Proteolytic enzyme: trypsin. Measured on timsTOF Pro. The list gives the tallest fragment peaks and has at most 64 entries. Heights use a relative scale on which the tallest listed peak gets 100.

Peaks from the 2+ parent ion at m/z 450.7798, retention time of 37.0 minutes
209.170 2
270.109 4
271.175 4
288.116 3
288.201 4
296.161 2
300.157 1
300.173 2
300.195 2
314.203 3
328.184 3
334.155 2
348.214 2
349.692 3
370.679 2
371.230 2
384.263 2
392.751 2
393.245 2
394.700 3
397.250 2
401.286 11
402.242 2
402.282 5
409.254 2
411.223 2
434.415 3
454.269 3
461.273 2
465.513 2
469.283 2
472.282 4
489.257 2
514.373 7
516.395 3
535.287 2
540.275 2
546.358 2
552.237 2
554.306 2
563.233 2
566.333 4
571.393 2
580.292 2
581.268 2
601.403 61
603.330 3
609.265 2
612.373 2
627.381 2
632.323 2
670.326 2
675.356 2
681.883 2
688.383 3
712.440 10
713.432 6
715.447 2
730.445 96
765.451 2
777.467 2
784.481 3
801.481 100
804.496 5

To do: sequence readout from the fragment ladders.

From precursor m/z 450.7798 and charge 2+, the neutral mass comes to 899.545 Da.

y series, read from the C-terminus, beginning at water plus a proton (19.018):
y2 288.201: +269.183 = possibly L/I + R
y3 401.286: +113.085 = L/I
y4 514.373: +113.087 = L/I
y5 601.403: +87.030 = S
y6 730.445: +129.042 = E
y7 801.481: +71.036 = A
The last y ion falls 99.07 short of MH+, which corresponds to V

Combined: VAESLL(269.183 Da). These steps give only the mass of each gap. L is written for L/I.

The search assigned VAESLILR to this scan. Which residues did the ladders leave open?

269.183 Da is LR, whose residues add up to 269.185.
The whole peptide comes to 899.544 Da, against 899.545 measured.

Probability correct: 99%
Matched peaks:
271.175 → y(2)-NH3
288.201 → y(2)
300.157 → b(3)
384.263 → y(3)-NH3
401.286 → y(3)
514.373 → y(4)
601.403 → y(5)
712.440 → y(6)-H2O
730.445 → y(6)
801.481 → y(7)